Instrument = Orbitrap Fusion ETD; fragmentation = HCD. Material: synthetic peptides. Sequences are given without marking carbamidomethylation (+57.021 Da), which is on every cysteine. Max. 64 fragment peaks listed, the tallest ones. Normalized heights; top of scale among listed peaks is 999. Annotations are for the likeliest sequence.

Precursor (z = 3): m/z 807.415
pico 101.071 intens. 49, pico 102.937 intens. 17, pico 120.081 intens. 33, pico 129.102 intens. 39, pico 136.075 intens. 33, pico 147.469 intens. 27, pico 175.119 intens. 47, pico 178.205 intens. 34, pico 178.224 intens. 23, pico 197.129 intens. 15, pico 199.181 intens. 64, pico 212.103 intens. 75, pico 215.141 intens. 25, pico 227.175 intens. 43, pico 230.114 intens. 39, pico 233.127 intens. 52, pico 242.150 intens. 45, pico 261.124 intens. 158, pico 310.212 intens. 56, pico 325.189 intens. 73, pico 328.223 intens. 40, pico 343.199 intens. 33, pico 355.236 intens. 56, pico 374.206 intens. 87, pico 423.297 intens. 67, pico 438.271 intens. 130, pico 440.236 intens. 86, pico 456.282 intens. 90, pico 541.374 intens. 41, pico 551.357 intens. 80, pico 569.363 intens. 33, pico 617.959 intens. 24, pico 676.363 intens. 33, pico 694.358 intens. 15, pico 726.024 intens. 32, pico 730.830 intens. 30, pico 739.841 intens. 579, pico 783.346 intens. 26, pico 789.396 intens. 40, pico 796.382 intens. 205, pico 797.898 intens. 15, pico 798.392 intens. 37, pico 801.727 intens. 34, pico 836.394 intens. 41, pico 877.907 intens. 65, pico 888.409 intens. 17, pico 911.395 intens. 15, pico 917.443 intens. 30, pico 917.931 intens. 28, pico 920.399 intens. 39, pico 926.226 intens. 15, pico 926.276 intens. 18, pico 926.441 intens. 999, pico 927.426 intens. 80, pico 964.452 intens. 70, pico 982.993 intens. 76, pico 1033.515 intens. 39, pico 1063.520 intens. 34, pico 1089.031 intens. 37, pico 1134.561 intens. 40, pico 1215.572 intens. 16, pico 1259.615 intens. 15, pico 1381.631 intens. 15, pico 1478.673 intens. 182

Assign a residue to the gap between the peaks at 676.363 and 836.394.
The step is 160.031; cysteine (C) with carbamidomethylation has residue mass 160.031 and matches it.

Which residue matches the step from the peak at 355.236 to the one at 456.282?
The gap comes to 101.046. The residue that fits is threonine (T), residue mass 101.048.

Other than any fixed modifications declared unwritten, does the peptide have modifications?
No, none.

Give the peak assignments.
175.119 [y1 +R], 440.236 [y4 +GHA], 676.363 [y6 +HV], 836.394 [y7 +C], 964.452 [y8 +Q], 1063.520 [y9 +V], 1134.561 [y10 +A], 1381.631 [y12 +SC], 1478.673 [y13 +P], 739.841 [y13 2+], 796.382 [y14 2+ +L], 877.907 [y15 2+ +Y], 926.441 [y16 2+ +P], 1033.515 [y18 2+ +TL], 227.175 [b2 +LL], 355.236 [b3 +Q], 456.282 [b4 +T], 569.363 [b5 +L], 730.830 [y13-H2O 2+], 917.443 [y16-H2O 2+], 917.931 [y16-NH3 2+], 1089.031 [y19-NH3 2+], 438.271 [b4-H2O], 551.357 [b5-H2O], 199.181 [a2], 541.374 [a5], 197.129 [int TL-H2O], 212.103 [int QT-H2O], 215.141 [int TL], 230.114 [int QT], 233.127 [int PY-CO], 242.150 [int LQ], 261.124 [int PY], 325.189 [int LQT-H2O], 343.199 [int LQT], 374.206 [int LPY], 101.071 [immonium Q], 136.075 [immonium Y]

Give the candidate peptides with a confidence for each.
  LLQTLPYLPSCAVQCHVGHAR, 99%

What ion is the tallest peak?
m/z 926.441 is y16 2+: the last 16 residues (PYLPSCAVQCHVGHAR), charge 2+.

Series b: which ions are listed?
b2, b3, b4 and b5.

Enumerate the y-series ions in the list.
y1, y4, y6, y7, y8, y9, y10, y12, y13, y14, y15, y16 and y18.

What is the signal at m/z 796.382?
The peak at m/z 796.382 is the ion y14 2+, which here means the last 14 residues (LPSCAVQCHVGHAR), charge 2+.